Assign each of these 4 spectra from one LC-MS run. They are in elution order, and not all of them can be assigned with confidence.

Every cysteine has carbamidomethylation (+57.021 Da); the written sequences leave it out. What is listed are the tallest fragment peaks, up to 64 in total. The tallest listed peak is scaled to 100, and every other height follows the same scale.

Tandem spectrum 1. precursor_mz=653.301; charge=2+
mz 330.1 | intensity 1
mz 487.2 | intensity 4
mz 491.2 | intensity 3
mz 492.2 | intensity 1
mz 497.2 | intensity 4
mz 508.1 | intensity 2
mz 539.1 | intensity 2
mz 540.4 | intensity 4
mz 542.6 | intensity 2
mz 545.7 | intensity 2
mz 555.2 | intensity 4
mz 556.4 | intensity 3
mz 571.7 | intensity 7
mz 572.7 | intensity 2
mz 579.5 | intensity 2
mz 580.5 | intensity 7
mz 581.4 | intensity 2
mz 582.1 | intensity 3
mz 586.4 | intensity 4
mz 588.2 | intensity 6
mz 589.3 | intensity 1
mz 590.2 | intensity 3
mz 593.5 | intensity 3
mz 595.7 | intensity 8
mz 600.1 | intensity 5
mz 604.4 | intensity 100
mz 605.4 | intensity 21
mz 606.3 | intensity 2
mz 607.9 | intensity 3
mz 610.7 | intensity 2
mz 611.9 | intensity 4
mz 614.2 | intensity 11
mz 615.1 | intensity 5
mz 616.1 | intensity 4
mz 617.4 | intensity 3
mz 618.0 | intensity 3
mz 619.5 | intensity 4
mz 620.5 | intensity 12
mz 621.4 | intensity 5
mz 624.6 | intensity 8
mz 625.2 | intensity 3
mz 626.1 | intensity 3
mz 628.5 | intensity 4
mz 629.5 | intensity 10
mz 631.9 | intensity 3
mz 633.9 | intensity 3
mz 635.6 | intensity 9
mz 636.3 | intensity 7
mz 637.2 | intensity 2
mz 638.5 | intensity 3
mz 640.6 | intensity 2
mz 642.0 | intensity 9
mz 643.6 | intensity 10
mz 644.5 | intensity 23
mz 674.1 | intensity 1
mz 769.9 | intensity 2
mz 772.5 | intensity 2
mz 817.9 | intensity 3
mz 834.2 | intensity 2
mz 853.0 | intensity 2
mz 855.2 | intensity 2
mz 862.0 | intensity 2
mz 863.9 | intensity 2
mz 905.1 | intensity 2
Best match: SHS[+79.9663]VRAPAGTDK
Confidence in the match: 0.50
Other possibilities: S[+79.9663]HSVRAPAGTDK (prob. 0.35)
Assignments under the best match:
mz 330.1 | intensity 1 | label ?
mz 487.2 | intensity 4 | label ?
mz 491.2 | intensity 3 | label ?
mz 492.2 | intensity 1 | label ?
mz 497.2 | intensity 4 | label ?
mz 508.1 | intensity 2 | label ?
mz 539.1 | intensity 2 | label ?
mz 540.4 | intensity 4 | label ?
mz 542.6 | intensity 2 | label ?
mz 545.7 | intensity 2 | label ?
mz 555.2 | intensity 4 | label ?
mz 556.4 | intensity 3 | label ?
mz 571.7 | intensity 7 | label ?
mz 572.7 | intensity 2 | label ?
mz 579.5 | intensity 2 | label ?
mz 580.5 | intensity 7 | label ?
mz 581.4 | intensity 2 | label ?
mz 582.1 | intensity 3 | label ?
mz 586.4 | intensity 4 | label ?
mz 588.2 | intensity 6 | label y6
mz 589.3 | intensity 1 | label y6 13C
mz 590.2 | intensity 3 | label ?
mz 593.5 | intensity 3 | label ?
mz 595.7 | intensity 8 | label ?
mz 600.1 | intensity 5 | label ?
mz 604.4 | intensity 100 | label precursor-H3PO4 2+
mz 605.4 | intensity 21 | label ?
mz 606.3 | intensity 2 | label ?
mz 607.9 | intensity 3 | label ?
mz 610.7 | intensity 2 | label ?
mz 611.9 | intensity 4 | label ?
mz 614.2 | intensity 11 | label ?
mz 615.1 | intensity 5 | label ?
mz 616.1 | intensity 4 | label ?
mz 617.4 | intensity 3 | label ?
mz 618.0 | intensity 3 | label ?
mz 619.5 | intensity 4 | label ?
mz 620.5 | intensity 12 | label b6-H3PO4
mz 621.4 | intensity 5 | label b6-H3PO4 13C
mz 624.6 | intensity 8 | label ?
mz 625.2 | intensity 3 | label ?
mz 626.1 | intensity 3 | label ?
mz 628.5 | intensity 4 | label ?
mz 629.5 | intensity 10 | label b5-H2O
mz 631.9 | intensity 3 | label ?
mz 633.9 | intensity 3 | label ?
mz 635.6 | intensity 9 | label ?
mz 636.3 | intensity 7 | label ?
mz 637.2 | intensity 2 | label ?
mz 638.5 | intensity 3 | label ?
mz 640.6 | intensity 2 | label ?
mz 642.0 | intensity 9 | label ?
mz 643.6 | intensity 10 | label ?
mz 644.5 | intensity 23 | label precursor-H2O 2+
mz 674.1 | intensity 1 | label ?
mz 769.9 | intensity 2 | label ?
mz 772.5 | intensity 2 | label ?
mz 817.9 | intensity 3 | label ?
mz 834.2 | intensity 2 | label ?
mz 853.0 | intensity 2 | label ?
mz 855.2 | intensity 2 | label ?
mz 862.0 | intensity 2 | label ?
mz 863.9 | intensity 2 | label ?
mz 905.1 | intensity 2 | label ?

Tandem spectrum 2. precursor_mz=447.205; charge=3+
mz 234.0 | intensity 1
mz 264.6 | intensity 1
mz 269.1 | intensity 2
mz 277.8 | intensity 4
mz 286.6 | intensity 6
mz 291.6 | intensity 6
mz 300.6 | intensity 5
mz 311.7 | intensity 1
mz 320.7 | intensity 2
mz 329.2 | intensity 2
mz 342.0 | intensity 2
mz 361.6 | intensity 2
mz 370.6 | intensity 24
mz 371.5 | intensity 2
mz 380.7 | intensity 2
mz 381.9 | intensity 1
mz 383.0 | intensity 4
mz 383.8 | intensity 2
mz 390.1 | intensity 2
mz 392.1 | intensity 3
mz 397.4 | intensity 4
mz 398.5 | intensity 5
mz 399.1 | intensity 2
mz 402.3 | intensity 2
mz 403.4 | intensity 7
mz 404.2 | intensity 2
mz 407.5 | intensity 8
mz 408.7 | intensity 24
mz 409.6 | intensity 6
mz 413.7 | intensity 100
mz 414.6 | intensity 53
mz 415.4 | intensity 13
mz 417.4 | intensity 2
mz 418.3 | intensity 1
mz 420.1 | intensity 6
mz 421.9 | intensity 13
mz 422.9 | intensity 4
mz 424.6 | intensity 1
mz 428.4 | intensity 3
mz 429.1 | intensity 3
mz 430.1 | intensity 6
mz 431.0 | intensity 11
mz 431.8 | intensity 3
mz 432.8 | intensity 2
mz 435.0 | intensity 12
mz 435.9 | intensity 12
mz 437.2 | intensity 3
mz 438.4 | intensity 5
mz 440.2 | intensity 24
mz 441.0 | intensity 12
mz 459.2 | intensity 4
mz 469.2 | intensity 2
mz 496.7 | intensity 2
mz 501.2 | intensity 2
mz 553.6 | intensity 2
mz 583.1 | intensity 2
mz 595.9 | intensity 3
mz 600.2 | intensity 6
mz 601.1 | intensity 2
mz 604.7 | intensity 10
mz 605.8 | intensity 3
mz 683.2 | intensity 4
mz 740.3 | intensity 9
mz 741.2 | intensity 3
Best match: QRESVGGS[+79.9663]PQSK
Confidence in the match: 0.99
Theoretical neutral mass: 1338.5929 Da
Matched intensity: 13%
Assignments:
mz 234.0 | intensity 1 | label ?
mz 264.6 | intensity 1 | label ?
mz 269.1 | intensity 2 | label ?
mz 277.8 | intensity 4 | label ?
mz 286.6 | intensity 6 | label ?
mz 291.6 | intensity 6 | label ?
mz 300.6 | intensity 5 | label ?
mz 311.7 | intensity 1 | label ?
mz 320.7 | intensity 2 | label ?
mz 329.2 | intensity 2 | label b6 2+
mz 342.0 | intensity 2 | label ?
mz 361.6 | intensity 2 | label ?
mz 370.6 | intensity 24 | label y7 2+
mz 371.5 | intensity 2 | label ?
mz 380.7 | intensity 2 | label ?
mz 381.9 | intensity 1 | label ?
mz 383.0 | intensity 4 | label ?
mz 383.8 | intensity 2 | label ?
mz 390.1 | intensity 2 | label ?
mz 392.1 | intensity 3 | label b8-H3PO4 2+
mz 397.4 | intensity 4 | label ?
mz 398.5 | intensity 5 | label ?
mz 399.1 | intensity 2 | label ?
mz 402.3 | intensity 2 | label ?
mz 403.4 | intensity 7 | label ?
mz 404.2 | intensity 2 | label ?
mz 407.5 | intensity 8 | label ?
mz 408.7 | intensity 24 | label ?
mz 409.6 | intensity 6 | label ?
mz 413.7 | intensity 100 | label ?
mz 414.6 | intensity 53 | label ?
mz 415.4 | intensity 13 | label ?
mz 417.4 | intensity 2 | label ?
mz 418.3 | intensity 1 | label ?
mz 420.1 | intensity 6 | label y8 2+
mz 421.9 | intensity 13 | label ?
mz 422.9 | intensity 4 | label ?
mz 424.6 | intensity 1 | label ?
mz 428.4 | intensity 3 | label ?
mz 429.1 | intensity 3 | label ?
mz 430.1 | intensity 6 | label ?
mz 431.0 | intensity 11 | label ?
mz 431.8 | intensity 3 | label ?
mz 432.8 | intensity 2 | label ?
mz 435.0 | intensity 12 | label ?
mz 435.9 | intensity 12 | label ?
mz 437.2 | intensity 3 | label ?
mz 438.4 | intensity 5 | label ?
mz 440.2 | intensity 24 | label ?
mz 441.0 | intensity 12 | label ?
mz 459.2 | intensity 4 | label y4
mz 469.2 | intensity 2 | label ?
mz 496.7 | intensity 2 | label ?
mz 501.2 | intensity 2 | label ?
mz 553.6 | intensity 2 | label ?
mz 583.1 | intensity 2 | label ?
mz 595.9 | intensity 3 | label ?
mz 600.2 | intensity 6 | label b5
mz 601.1 | intensity 2 | label b5 13C
mz 604.7 | intensity 10 | label ?
mz 605.8 | intensity 3 | label ?
mz 683.2 | intensity 4 | label y6
mz 740.3 | intensity 9 | label y7
mz 741.2 | intensity 3 | label y7 13C

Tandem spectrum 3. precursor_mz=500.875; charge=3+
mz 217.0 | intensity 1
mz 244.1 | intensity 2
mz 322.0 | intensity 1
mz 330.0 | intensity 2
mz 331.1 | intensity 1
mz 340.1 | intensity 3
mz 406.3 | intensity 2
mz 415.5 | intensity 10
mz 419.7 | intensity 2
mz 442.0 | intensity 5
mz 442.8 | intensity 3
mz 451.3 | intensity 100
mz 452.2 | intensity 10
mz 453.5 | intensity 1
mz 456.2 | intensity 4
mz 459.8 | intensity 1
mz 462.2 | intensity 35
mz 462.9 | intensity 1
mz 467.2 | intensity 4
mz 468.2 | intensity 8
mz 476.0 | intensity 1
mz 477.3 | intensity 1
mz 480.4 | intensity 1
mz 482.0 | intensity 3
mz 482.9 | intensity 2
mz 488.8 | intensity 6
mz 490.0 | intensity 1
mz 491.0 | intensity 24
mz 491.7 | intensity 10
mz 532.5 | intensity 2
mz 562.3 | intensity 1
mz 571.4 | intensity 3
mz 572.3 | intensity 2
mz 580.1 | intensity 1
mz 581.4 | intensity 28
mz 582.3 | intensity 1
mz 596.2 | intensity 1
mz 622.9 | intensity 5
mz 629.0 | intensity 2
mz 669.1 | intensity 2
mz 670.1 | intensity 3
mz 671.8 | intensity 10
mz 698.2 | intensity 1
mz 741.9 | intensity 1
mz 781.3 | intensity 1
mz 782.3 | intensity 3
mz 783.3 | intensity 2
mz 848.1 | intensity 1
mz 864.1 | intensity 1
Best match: GTT[+79.9663]PPRS[+79.9663]PESSPK
Confidence in the match: 0.35
Other possibilities: GTT[+79.9663]PPRSPESS[+79.9663]PK (prob. 0.35); GTT[+79.9663]PPRSPES[+79.9663]SPK (prob. 0.25)
Assignments under the best match:
mz 217.0 | intensity 1 | label ?
mz 244.1 | intensity 2 | label ?
mz 322.0 | intensity 1 | label ?
mz 330.0 | intensity 2 | label ?
mz 331.1 | intensity 1 | label ?
mz 340.1 | intensity 3 | label b3
mz 406.3 | intensity 2 | label ?
mz 415.5 | intensity 10 | label y11-H3PO4 3+
mz 419.7 | intensity 2 | label ?
mz 442.0 | intensity 5 | label ?
mz 442.8 | intensity 3 | label ?
mz 451.3 | intensity 100 | label ?
mz 452.2 | intensity 10 | label ?
mz 453.5 | intensity 1 | label ?
mz 456.2 | intensity 4 | label ?
mz 459.8 | intensity 1 | label ?
mz 462.2 | intensity 35 | label ?
mz 462.9 | intensity 1 | label ?
mz 467.2 | intensity 4 | label ?
mz 468.2 | intensity 8 | label ?
mz 476.0 | intensity 1 | label ?
mz 477.3 | intensity 1 | label ?
mz 480.4 | intensity 1 | label ?
mz 482.0 | intensity 3 | label y12 3+
mz 482.9 | intensity 2 | label ?
mz 488.8 | intensity 6 | label ?
mz 490.0 | intensity 1 | label ?
mz 491.0 | intensity 24 | label ?
mz 491.7 | intensity 10 | label ?
mz 532.5 | intensity 2 | label ?
mz 562.3 | intensity 1 | label ?
mz 571.4 | intensity 3 | label ?
mz 572.3 | intensity 2 | label ?
mz 580.1 | intensity 1 | label ?
mz 581.4 | intensity 28 | label y10 2+
mz 582.3 | intensity 1 | label ?
mz 596.2 | intensity 1 | label ?
mz 622.9 | intensity 5 | label y11-H3PO4 2+
mz 629.0 | intensity 2 | label ?
mz 669.1 | intensity 2 | label ?
mz 670.1 | intensity 3 | label ?
mz 671.8 | intensity 10 | label y11 2+
mz 698.2 | intensity 1 | label ?
mz 741.9 | intensity 1 | label ?
mz 781.3 | intensity 1 | label ?
mz 782.3 | intensity 3 | label ?
mz 783.3 | intensity 2 | label ?
mz 848.1 | intensity 1 | label ?
mz 864.1 | intensity 1 | label ?

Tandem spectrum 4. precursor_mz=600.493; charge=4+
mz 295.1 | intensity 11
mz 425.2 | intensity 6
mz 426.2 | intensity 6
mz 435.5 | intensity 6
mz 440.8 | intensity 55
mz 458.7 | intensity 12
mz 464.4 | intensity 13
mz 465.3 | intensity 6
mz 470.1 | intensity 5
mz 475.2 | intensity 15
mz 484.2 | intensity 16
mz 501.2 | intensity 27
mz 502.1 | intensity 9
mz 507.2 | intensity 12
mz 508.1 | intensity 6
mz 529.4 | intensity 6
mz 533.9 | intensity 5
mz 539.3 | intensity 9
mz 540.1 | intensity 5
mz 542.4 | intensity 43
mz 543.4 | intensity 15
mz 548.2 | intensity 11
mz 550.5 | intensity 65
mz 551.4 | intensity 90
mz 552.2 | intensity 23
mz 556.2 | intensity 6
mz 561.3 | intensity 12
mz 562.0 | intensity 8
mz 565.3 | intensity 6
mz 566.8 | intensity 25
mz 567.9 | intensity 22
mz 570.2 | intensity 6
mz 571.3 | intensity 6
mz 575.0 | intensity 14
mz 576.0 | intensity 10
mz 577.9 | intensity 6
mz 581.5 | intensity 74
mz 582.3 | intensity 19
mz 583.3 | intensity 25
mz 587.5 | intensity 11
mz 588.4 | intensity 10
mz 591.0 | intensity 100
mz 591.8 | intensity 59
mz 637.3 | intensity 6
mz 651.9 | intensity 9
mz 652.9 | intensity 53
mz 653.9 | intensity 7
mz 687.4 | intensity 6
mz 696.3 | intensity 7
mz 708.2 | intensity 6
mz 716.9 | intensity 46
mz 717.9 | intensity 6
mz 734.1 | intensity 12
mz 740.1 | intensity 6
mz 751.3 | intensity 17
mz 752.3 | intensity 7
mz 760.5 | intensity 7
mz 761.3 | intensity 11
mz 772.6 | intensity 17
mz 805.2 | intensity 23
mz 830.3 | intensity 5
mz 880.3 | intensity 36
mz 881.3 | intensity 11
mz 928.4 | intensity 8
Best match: SEMCENSEQPQAQPET[+79.9663]PTQK
Confidence in the match: 0.70
Other possibilities: SEMCENSEQPQAQPETPT[+79.9663]QK (prob. 0.15)
Assignments under the best match:
mz 295.1 | intensity 11 | label ?
mz 425.2 | intensity 6 | label ?
mz 426.2 | intensity 6 | label ?
mz 435.5 | intensity 6 | label ?
mz 440.8 | intensity 55 | label y7 2+
mz 458.7 | intensity 12 | label ?
mz 464.4 | intensity 13 | label ?
mz 465.3 | intensity 6 | label ?
mz 470.1 | intensity 5 | label ?
mz 475.2 | intensity 15 | label ?
mz 484.2 | intensity 16 | label ?
mz 501.2 | intensity 27 | label ?
mz 502.1 | intensity 9 | label ?
mz 507.2 | intensity 12 | label ?
mz 508.1 | intensity 6 | label ?
mz 529.4 | intensity 6 | label ?
mz 533.9 | intensity 5 | label ?
mz 539.3 | intensity 9 | label ?
mz 540.1 | intensity 5 | label ?
mz 542.4 | intensity 43 | label ?
mz 543.4 | intensity 15 | label ?
mz 548.2 | intensity 11 | label ?
mz 550.5 | intensity 65 | label ?
mz 551.4 | intensity 90 | label ?
mz 552.2 | intensity 23 | label ?
mz 556.2 | intensity 6 | label y5-H3PO4
mz 561.3 | intensity 12 | label ?
mz 562.0 | intensity 8 | label ?
mz 565.3 | intensity 6 | label ?
mz 566.8 | intensity 25 | label ?
mz 567.9 | intensity 22 | label ?
mz 570.2 | intensity 6 | label ?
mz 571.3 | intensity 6 | label ?
mz 575.0 | intensity 14 | label ?
mz 576.0 | intensity 10 | label ?
mz 577.9 | intensity 6 | label ?
mz 581.5 | intensity 74 | label ?
mz 582.3 | intensity 19 | label ?
mz 583.3 | intensity 25 | label ?
mz 587.5 | intensity 11 | label ?
mz 588.4 | intensity 10 | label ?
mz 591.0 | intensity 100 | label ?
mz 591.8 | intensity 59 | label ?
mz 637.3 | intensity 6 | label ?
mz 651.9 | intensity 9 | label b11-H2O 2+
mz 652.9 | intensity 53 | label y11 2+
mz 653.9 | intensity 7 | label ?
mz 687.4 | intensity 6 | label ?
mz 696.3 | intensity 7 | label b12 2+
mz 708.2 | intensity 6 | label ?
mz 716.9 | intensity 46 | label y12 2+
mz 717.9 | intensity 6 | label ?
mz 734.1 | intensity 12 | label b6-NH3
mz 740.1 | intensity 6 | label ?
mz 751.3 | intensity 17 | label b6
mz 752.3 | intensity 7 | label b6 13C
mz 760.5 | intensity 7 | label b13 2+
mz 761.3 | intensity 11 | label ?
mz 772.6 | intensity 17 | label ?
mz 805.2 | intensity 23 | label ?
mz 830.3 | intensity 5 | label ?
mz 880.3 | intensity 36 | label y7
mz 881.3 | intensity 11 | label y7 13C
mz 928.4 | intensity 8 | label ?

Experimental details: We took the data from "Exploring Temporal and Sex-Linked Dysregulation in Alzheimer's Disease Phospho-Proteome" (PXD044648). This sample is of Mus musculus origin. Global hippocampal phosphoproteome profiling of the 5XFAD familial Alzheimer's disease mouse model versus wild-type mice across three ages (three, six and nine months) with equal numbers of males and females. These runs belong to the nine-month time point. Hippocampus lysed in 2% SDS with protease/phosphatase inhibitors, FASP digestion with LysC/trypsin, C18 desalting, TiO2 phosphopeptide enrichment; 300 ng injected, randomized; NanoAcquity UPLC with Orbitrap Elite LC-MS/MS. Sample conditions: material: hippocampus; time: 9 months of age; extract: TiO2-enriched phosphopeptides. For digestion, trypsin was used. How were the spectra acquired? On LTQ Orbitrap Elite, using CID. MS2 resolution: low (0.5 m/z tolerance).